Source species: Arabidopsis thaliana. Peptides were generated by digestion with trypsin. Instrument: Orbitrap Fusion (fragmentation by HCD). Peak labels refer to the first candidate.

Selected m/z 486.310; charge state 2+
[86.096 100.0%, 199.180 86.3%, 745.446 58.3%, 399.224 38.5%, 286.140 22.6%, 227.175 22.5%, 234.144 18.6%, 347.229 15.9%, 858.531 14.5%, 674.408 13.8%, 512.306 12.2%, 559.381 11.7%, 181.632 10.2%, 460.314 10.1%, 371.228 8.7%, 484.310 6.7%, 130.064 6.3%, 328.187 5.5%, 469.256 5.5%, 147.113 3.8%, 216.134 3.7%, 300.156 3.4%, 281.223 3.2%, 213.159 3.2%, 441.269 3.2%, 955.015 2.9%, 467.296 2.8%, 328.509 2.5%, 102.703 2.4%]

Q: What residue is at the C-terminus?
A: K, that is, lysine.

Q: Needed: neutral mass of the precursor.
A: (m/z − 1.00728) × 2 = 970.605 Da.

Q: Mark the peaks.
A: 86.10 imm L/I, 147.11 y1, 199.18 a2, 213.16 int(VL), 216.13 y2-H2O, 227.18 b2, 234.14 y2, 286.14 int(ADV), 300.16 int(LAD), 328.19 int(DVL), 347.23 y3, 399.22 int(LADV), 441.27 int(DVLI), 460.31 y4, 484.31 a5, 512.31 b5, 559.38 y5, 674.41 y6, 745.45 y7, 858.53 y8

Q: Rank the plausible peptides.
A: LLADVLISK (99%)